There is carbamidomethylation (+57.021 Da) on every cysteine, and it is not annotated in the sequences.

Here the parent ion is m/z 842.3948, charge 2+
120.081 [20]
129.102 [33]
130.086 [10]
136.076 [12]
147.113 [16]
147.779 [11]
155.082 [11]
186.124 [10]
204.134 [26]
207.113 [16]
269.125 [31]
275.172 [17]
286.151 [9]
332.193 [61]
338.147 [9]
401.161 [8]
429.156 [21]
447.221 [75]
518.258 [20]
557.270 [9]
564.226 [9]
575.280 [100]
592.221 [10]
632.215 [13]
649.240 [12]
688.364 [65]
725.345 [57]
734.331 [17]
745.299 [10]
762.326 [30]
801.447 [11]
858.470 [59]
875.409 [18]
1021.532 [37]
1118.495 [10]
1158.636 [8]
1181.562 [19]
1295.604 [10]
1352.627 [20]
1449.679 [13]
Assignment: FSPGNCYGIIGAN[Deamidated]GAGK
Chance of being right: 99%
Elemental formula: C73H110N20O24S | Mass error: +1.7 ppm | Matched intensity: 81% | Backbone bonds with an ion: 14 of 16 | Measured neutral mass: 1682.775 Da
Assigned peaks: 575.280 y7; 447.221 y5; 688.364 y8; 332.193 y4; 858.470 y10; 725.345 y15++; 1021.532 y11; 129.102 y1-H2O; 269.125 internal PGN; 204.134 y2; 429.156 internal PGNC; 120.081 immonium F; 518.258 y6; 1181.562 y12; 275.172 y3; 207.113 a2; 147.113 y1; 1449.679 y15; 136.076 immonium Y; 649.240 internal PGNCYG; 801.447 y9; 155.082 internal PG; 1295.604 y13; 130.086 y1-NH3; 592.221 internal PGNCY; 186.124 y2-H2O

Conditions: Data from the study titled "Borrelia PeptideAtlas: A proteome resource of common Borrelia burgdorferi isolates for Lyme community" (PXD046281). Organism(s): Borreliella burgdorferi. Sample details: run type: fraction series; strain: B31-5A4; extract: total proteome, high pH reversed-phase fractionation; fraction: fraction 10.